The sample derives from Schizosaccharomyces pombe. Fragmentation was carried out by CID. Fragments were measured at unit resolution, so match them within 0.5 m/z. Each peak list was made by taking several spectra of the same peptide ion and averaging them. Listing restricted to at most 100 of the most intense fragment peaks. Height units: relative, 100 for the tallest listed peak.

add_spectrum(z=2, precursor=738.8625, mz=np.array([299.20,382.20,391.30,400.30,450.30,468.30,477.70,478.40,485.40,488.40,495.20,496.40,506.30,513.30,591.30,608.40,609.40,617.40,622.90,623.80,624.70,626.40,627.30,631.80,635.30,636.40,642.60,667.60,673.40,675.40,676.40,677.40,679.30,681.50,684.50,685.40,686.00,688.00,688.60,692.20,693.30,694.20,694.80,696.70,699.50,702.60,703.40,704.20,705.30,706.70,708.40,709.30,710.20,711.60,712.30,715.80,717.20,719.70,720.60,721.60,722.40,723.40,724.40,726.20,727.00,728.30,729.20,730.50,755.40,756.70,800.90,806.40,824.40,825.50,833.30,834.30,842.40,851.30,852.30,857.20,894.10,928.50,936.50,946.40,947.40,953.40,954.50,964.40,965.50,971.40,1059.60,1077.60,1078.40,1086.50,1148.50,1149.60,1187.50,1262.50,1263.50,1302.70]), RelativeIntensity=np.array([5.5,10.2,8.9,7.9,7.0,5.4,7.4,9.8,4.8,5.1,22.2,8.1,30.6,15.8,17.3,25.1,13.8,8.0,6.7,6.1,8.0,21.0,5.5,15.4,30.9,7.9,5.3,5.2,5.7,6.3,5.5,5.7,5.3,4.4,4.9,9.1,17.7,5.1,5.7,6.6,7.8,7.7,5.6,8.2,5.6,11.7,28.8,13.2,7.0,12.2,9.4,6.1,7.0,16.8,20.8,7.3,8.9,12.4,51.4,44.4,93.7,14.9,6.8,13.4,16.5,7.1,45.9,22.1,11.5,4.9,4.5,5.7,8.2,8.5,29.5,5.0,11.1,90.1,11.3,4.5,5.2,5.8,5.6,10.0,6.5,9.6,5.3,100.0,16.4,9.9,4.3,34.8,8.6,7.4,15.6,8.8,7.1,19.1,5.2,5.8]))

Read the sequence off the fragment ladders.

From precursor m/z 738.8625 and charge 2+, the neutral mass comes to 1475.710 Da.

Start at 19.018 (water plus a proton) and follow the y series from the C-terminus:
y 391.30: +372.28 = tentatively W + W
y 506.30: +115.00 = D
y 635.30: +129.00 = E
y 722.40: +87.10 = S
y 851.30: +128.90 = E
y 964.40: +113.10 = L/I
y 1077.60: +113.20 = L/I
y 1148.50: +70.90 = A
y 1262.50: +114.00 = N
Difference between MH+ and the last y ion: 214.22 = a gap, perhaps D + V, or L/I + T

b series | from N-terminus | start H+ (1.007):
b 400.30: +399.29 = an unresolved gap
b 513.30: +113.00 = L/I
b 626.40: +113.10 = L/I
b 755.40: +129.00 = E
b 842.40: +87.00 = S
b 971.40: +129.00 = E
b 1086.50: +115.10 = D
b 1187.50: +101.00 = T
b 1302.70: +115.20 = D
Whole peptide (MH+, less water) minus the last b ion: 156.01 = R

Combined: (214.22 Da)NALLESEDTDR. These steps give only the mass of each gap. Read L as L or I.

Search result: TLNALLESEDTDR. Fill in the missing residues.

214.22 Da is TL, whose residues add up to 214.132.
Its calculated mass is 1475.710 Da, and the precursor gives 1475.710.

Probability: 0.99
Peak identities:
* 964.40 = y8+
* 722.40 = y6+
* 851.30 = y7+
* 1077.60 = y9+
* 635.30 = y5+
* 506.30 = y4+
* 833.30 = y7-H2O+
* 608.40 = b6-H2O+
* 495.20 = b5-H2O+
* 626.40 = b6+
* 1262.50 = y11+
* 965.50 = y8+ isotope
* 513.30 = b5+
* 1148.50 = y10+
* 631.80 = y11++
* 723.40 = y6+ isotope
* 755.40 = b7+
* 852.30 = y7+ isotope
* 842.40 = b8+
* 382.20 = b4-H2O+
* 946.40 = y8-H2O+
* 971.40 = b9+
* 953.40 = b9-H2O+
* 391.30 = y3+
* 1149.60 = y10+ isotope
* 1078.40 = y9+ isotope
* 825.50 = b8-NH3+
* 824.40 = b8-H2O+
* 496.40 = b5-H2O+ isotope
* 636.40 = y5+ isotope
* 400.30 = b4+
* 1086.50 = b10+
* 1187.50 = b11+
* 1302.70 = b12+
* 627.30 = b6+ isotope
* 1263.50 = y11+ isotope
* 485.40 = a5+